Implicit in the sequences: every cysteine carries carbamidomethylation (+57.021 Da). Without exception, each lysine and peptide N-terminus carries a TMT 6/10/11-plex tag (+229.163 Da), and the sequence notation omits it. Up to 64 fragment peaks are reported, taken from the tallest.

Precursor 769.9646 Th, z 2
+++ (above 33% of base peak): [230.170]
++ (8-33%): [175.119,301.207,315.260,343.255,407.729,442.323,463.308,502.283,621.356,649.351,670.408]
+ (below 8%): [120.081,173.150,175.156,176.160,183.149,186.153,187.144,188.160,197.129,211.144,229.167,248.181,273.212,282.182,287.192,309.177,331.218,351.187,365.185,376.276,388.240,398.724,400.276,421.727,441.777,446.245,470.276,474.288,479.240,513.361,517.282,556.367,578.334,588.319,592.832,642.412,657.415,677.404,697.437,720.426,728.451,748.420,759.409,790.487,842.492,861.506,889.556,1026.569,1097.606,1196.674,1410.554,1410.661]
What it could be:
#1 LVASGANPIALQR - secure, 99%
Modifications: only the fixed ones
Error: +0.2 ppm
Intensity explained: 42%
Cleavages seen: 8 of 12
Measured neutral mass: 1537.915 Da
Residues the ladder does not order: P8-Q12
Annotation: 175.119 is y1; 230.170 is cleaved tag; 282.182 is internal PIA; 315.260 is a1; 343.255 is b1; 442.323 is b2; 470.276 is y9^2+; 513.361 is b3; 657.415 is b5; 697.437 is y6; 728.451 is b6; 842.492 is b7; 1026.569 is y10; 1097.606 is y11; 1196.674 is y12
Apparently also in the isolation window: ASNFVIVDSK [z=2] - 376.276 is y1; 388.240 is b2; 463.308 is y2; 502.283 is b3; 578.334 is y3; 649.351 is b4; 677.404 is y4; 748.420 is b5; 790.487 is y5; 861.506 is b6; 889.556 is y6

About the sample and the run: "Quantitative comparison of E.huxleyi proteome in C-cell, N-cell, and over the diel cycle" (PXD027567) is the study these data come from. Sample: Emiliania huxleyi. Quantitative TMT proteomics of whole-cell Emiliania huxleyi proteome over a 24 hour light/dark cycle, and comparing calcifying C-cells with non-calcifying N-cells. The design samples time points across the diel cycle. Protease: trypsin. Measured on Q Exactive HF (HCD).